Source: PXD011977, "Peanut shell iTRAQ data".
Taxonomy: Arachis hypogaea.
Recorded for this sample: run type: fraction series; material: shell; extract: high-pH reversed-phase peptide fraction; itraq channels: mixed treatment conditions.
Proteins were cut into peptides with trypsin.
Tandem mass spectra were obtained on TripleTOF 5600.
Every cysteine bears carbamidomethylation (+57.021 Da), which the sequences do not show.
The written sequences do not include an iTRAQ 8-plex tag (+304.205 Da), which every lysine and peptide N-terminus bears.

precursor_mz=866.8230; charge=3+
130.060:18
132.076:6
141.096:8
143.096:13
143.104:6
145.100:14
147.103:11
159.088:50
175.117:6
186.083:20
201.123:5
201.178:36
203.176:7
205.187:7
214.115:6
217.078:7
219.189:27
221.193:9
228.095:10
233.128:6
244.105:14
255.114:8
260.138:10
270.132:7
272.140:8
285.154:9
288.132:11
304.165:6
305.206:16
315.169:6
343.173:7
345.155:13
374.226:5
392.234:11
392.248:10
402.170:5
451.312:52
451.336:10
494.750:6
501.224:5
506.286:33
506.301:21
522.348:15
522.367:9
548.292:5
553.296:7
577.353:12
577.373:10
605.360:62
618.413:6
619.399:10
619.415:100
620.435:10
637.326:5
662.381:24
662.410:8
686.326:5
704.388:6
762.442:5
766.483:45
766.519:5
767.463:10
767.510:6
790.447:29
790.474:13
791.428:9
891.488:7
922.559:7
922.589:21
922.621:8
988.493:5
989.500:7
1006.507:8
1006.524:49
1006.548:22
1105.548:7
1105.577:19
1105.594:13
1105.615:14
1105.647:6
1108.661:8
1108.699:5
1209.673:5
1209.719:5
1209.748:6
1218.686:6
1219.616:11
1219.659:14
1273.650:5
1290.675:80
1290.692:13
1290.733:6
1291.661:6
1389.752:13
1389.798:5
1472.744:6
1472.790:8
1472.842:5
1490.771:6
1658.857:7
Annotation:
451.312	y1+
522.348	y2+
619.415	y3+
766.483	y4+
922.559	y6+
1108.661	y7+
1209.673	y8+
392.248	b1+
506.286	b2+
605.360	b3+
662.381	b4+
790.447	b5+
891.488	b6+
1006.507	b7+
1105.577	b8+
1219.616	b9+
1290.675	b10+
1389.752	b11+
1490.771	b12+
1290.733	y9-H2O+
988.493	b7-H2O+
989.500	b7-NH3+
1273.650	b10-NH3+
1472.744	b12-H2O+
1658.857	b13-H2O+
577.353	a3+
762.442	a5+
201.123	internal-VT
304.165	internal-GVF
345.155	internal-TWG
What it could be: {"SNVGQTDVNAVTWGVFPAK": "99%"}
Modified residues: only the fixed ones
Calculated monoisotopic mass: 2597.4063 Da
Matched intensity: 44%
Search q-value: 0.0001
Protein's organism: Arachis hypogaea
Residues whose order the peaks leave open: G14-V15